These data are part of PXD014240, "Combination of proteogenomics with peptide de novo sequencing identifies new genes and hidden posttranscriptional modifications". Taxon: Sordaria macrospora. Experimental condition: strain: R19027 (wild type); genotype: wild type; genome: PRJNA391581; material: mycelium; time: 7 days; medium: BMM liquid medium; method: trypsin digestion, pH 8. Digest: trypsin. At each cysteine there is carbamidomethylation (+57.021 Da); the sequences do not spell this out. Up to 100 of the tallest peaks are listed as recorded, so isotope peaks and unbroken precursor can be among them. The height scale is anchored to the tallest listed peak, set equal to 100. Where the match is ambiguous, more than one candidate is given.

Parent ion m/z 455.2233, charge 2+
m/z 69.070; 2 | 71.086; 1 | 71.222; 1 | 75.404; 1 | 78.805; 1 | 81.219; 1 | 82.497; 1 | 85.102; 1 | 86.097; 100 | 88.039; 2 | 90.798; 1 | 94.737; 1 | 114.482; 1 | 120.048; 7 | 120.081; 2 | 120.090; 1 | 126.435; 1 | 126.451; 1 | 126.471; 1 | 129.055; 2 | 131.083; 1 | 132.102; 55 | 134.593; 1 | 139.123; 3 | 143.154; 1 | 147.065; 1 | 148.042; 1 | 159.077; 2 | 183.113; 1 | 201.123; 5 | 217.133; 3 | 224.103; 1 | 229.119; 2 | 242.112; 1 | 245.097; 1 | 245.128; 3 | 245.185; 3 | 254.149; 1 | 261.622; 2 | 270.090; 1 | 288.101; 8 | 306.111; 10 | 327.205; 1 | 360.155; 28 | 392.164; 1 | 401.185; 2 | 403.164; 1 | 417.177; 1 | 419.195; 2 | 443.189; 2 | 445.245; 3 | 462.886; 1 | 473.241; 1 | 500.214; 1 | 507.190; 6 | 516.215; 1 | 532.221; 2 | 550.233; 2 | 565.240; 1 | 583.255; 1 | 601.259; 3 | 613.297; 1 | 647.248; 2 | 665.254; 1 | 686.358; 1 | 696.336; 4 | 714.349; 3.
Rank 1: GTM[+15.9949]PFDIL, near certain
Elemental formula: C41H64N8O13S | Precursor mass error: +0.8 ppm | Matched intensity: 83% | Cleavages seen: 6 of 7 | Precursor neutral mass: 908.432 Da | Specificity: one end was not made by the enzyme | Order not fixed by the main ion series: G1-T2
Annotated peaks: immonium L/I = 86.097 | immonium D = 88.039 | immonium F = 120.081 | a2 = 131.083 | y1 = 132.102 | b2 = 159.077 | internal DI-28 = 201.123 | internal PF-28 = 217.133 | internal DI = 229.119 | b3-64 = 242.112 | internal M[+15.9949]P = 245.097 | internal PF = 245.128 | y2 = 245.185 | b3-18 = 288.101 | b3 = 306.111 | internal PFD = 360.155 | internal M[+15.9949]PF = 392.164 | b4 = 403.164 | internal PFDI = 473.241 | internal M[+15.9949]PFD = 507.190 | b5-18 = 532.221 | b5 = 550.233 | b6-64 = 601.259 | b6-18 = 647.248 | b6 = 665.254 | b7-64 = 714.349